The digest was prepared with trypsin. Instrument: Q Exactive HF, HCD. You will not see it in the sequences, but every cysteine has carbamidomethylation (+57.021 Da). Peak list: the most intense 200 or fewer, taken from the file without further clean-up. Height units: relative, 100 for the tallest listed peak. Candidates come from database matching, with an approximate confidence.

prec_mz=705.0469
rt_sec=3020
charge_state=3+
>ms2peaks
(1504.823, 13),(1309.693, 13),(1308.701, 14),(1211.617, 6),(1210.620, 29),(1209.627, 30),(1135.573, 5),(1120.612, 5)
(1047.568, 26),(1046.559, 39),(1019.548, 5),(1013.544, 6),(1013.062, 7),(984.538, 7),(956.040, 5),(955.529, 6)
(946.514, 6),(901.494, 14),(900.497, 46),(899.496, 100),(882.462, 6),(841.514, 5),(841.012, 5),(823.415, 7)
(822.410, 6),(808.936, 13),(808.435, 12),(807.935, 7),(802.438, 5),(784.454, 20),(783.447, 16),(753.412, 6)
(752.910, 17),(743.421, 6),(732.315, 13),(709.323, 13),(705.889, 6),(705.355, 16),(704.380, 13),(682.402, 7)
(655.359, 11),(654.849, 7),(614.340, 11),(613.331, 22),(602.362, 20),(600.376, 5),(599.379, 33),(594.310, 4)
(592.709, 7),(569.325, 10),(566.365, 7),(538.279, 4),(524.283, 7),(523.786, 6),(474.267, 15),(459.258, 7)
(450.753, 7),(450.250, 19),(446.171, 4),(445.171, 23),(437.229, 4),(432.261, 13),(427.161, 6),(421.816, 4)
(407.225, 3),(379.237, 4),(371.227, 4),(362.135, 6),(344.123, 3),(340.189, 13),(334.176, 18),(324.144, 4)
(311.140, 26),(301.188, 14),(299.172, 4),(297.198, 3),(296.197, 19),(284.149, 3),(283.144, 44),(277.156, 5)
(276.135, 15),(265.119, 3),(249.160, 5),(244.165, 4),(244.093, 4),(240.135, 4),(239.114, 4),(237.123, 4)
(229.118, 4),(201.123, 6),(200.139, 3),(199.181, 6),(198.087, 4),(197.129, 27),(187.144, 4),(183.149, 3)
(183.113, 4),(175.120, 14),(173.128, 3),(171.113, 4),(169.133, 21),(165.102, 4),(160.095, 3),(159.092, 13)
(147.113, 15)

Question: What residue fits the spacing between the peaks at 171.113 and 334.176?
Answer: The gap amounts to 163.063; the matching residue is tyrosine (Y) at residue mass 163.063.

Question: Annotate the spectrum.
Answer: 175.12 [y1]; 474.27 [y4]; 602.36 [y5]; 802.44 [y7]; 899.50 [y8]; 450.25 [y8++]; 1046.56 [y9]; 523.79 [y9++]; 1209.63 [y10]; 1308.70 [y11]; 654.85 [y11++]; 1504.82 [y13]; 752.91 [y13++]; 171.11 [b2]; 334.18 [b3]; 882.46 [y8-NH3]; 807.94 [y14-H2O++]; 808.44 [y14-NH3++]; 1019.55 [y17-H2O++]; 296.20 [internal-PVV]; 459.26 [internal-PVVY]; 297.20 [internal-PVV isotope]; 450.75 [y8++ isotope]; 524.28 [y9++ isotope]; 753.41 [y13++ isotope]; 808.94 [y14-NH3++ isotope]; 900.50 [y8 isotope]; 901.49 [y8 2nd isotope]; 1047.57 [y9 isotope]; 1210.62 [y10 isotope]; 1211.62 [y10 2nd isotope]; 1309.69 [y11 isotope]

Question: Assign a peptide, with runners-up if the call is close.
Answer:
1. GLYFQPVVYFPAEKPTTR	99%

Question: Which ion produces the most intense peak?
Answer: Assignment for m/z 899.496: y8, i.e. the last 8 residues (PAEKPTTR), charge 1+.

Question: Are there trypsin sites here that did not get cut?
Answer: There are none.

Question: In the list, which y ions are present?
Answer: y1, y4, y5, y7, y8, y9, y10, y11 and y13.